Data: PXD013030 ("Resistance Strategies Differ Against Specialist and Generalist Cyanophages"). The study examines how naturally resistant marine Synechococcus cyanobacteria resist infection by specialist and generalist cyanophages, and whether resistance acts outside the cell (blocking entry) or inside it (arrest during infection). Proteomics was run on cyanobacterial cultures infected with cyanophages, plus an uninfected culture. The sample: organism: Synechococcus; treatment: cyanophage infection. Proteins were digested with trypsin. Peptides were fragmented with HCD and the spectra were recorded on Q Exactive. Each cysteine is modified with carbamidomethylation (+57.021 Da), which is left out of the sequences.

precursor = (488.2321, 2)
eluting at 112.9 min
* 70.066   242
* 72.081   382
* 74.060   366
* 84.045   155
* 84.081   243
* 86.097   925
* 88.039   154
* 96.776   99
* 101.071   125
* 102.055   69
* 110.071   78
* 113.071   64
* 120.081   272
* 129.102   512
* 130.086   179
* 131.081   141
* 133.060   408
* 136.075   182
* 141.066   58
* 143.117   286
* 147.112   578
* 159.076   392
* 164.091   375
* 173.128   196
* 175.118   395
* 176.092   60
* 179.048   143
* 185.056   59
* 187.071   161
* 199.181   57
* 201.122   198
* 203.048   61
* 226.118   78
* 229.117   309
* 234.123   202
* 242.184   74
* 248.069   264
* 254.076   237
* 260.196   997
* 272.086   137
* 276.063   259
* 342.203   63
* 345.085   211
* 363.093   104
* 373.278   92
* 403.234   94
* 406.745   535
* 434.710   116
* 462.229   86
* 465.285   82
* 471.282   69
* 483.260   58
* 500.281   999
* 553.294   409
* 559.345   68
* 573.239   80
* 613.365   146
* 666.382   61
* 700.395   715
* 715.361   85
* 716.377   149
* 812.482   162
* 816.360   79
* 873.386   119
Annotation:
70.066,P immonium
86.097,L/I immonium
88.039,a1
175.118,y1
248.069,a2
276.063,b2
345.085,b3-H2O
363.093,b3
500.281,y4
613.365,y5
700.395,y6
Likeliest peptide: N(deam)CSLPLDR (confidence 0.99)
Modified residues: deamidation on N1 | Elemental formula: C39H66N12O15S | Calculated mass: 974.4491 Da | Precursor error: +0.5 ppm | Matched intensity: 30% | Residues whose order the peaks leave open: N1-C2, P5-D7